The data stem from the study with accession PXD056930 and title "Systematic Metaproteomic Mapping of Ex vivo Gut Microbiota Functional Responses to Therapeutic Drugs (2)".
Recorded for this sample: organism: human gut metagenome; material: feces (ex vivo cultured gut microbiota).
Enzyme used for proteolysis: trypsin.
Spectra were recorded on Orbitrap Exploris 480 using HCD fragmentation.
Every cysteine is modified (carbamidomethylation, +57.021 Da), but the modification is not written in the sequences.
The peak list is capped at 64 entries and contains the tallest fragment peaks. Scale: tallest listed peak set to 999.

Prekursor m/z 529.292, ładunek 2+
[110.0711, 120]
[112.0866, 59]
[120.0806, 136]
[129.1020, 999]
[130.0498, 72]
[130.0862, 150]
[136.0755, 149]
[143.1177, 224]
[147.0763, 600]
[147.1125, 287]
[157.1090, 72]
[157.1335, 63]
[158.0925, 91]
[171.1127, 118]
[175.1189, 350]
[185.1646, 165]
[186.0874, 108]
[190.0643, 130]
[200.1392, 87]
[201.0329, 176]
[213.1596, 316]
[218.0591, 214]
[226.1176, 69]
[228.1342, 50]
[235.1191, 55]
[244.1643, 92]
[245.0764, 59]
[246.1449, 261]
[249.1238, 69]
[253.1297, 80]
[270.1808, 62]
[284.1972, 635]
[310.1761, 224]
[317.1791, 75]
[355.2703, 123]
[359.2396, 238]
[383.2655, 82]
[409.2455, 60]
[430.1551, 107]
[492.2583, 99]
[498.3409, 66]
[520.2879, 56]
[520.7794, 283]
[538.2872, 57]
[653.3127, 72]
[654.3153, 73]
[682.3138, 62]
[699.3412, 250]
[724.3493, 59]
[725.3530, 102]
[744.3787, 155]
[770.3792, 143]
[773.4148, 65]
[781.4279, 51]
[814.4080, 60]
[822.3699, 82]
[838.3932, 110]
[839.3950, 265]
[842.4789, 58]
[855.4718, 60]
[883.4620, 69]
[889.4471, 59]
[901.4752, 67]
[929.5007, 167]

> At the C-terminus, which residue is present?
Arginine (R)

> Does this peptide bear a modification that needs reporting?
Negative.

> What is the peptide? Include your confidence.
RQAEVDAIR 99%

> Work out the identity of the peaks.
- 175.1189: y(1)
- 359.2396: y(3)
- 773.4148: y(7)
- 901.4752: y(8)
- 699.3412: b(6)
- 770.3792: b(7)
- 883.4620: b(8)
- 157.1090: y(1)-H2O
- 158.0925: y(1)-NH3
- 682.3138: b(6)-NH3
- 855.4718: a(8)
- 520.2879: prec-H2O^2
- 520.7794: prec-NH3^2
- 112.0866: imm R-NH3